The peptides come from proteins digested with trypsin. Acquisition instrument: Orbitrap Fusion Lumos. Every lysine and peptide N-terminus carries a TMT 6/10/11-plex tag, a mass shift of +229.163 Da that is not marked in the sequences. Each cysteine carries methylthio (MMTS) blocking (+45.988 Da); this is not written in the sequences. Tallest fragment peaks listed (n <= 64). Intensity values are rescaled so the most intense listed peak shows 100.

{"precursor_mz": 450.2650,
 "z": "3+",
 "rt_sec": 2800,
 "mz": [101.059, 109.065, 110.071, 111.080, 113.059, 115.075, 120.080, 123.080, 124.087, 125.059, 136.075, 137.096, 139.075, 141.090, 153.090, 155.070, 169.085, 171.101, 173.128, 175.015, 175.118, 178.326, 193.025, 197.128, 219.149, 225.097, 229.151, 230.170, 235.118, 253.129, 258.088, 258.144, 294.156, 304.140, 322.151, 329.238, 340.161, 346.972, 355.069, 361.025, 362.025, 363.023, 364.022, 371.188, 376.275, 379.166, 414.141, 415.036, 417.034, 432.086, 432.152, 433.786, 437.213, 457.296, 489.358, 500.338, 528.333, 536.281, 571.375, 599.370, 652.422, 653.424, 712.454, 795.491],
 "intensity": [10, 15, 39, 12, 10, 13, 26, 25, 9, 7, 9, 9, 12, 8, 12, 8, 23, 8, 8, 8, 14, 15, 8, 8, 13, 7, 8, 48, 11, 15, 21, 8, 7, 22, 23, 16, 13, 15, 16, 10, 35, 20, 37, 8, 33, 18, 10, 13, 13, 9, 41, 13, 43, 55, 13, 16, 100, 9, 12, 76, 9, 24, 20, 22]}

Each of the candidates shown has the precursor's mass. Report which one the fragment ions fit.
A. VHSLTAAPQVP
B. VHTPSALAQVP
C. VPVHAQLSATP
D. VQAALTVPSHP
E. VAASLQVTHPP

Option D. Matched b and y ions by option: 1 for A, 1 for B, 1 for C, 9 for D and 1 for E.

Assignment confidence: 0.99
Assignments: {"immonium H": 110.071, "whole tag": 230.170, "y2-H2O": 235.118, "y2": 253.129, "y3-H2O": 322.151, "b1": 329.238, "y3": 340.161, "y4": 437.213, "b2": 457.296, "a3": 500.338, "b3": 528.333, "y5": 536.281, "a4": 571.375, "b4": 599.370, "b5": 712.454, "b6-H2O": 795.491}